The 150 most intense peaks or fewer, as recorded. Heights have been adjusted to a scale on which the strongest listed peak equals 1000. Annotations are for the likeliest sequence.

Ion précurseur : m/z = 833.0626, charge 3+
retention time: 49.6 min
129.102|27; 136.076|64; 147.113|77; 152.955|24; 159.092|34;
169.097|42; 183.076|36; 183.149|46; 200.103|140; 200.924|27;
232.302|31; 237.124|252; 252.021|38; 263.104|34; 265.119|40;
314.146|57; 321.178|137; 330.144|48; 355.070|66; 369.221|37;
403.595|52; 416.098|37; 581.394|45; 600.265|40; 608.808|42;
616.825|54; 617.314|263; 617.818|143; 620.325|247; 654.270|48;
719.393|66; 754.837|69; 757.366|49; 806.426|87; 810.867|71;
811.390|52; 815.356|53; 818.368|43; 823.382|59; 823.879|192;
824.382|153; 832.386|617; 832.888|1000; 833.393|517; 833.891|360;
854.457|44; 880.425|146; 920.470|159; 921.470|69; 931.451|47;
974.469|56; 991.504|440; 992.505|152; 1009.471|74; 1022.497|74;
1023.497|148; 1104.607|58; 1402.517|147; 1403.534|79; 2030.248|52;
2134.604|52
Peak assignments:
- 147.11: y1
- 321.18: y3
- 620.33: y6
- 719.39: y7
- 806.43: y8
- 920.47: y9
- 991.50: y10
- 200.10: b2
- 314.15: b3
- 818.37: b7
- 129.10: y1-H2O
- 183.08: b2-NH3
- 921.47: y9 iso1
- 992.51: y10 iso1
Putative peptide: AQNLDFESSEGNTIANSVGEISSK
Match confidence: 90%
Alternatives: -
Modifications: none
Monoisotopic mass: 2496.1616 Da
From protein: ORC ubiquitin ligase 1 (OBI1, Q5W0B1)
Residues: 475-498
Organism: Homo sapiens
Precursor neutral mass: 2496.166 Da
Order taken from the database: A1-Q2, L4-E7, S8-I14, G19-I21

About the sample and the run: The biological material was derived from Homo sapiens. The fragmentation method was HCD.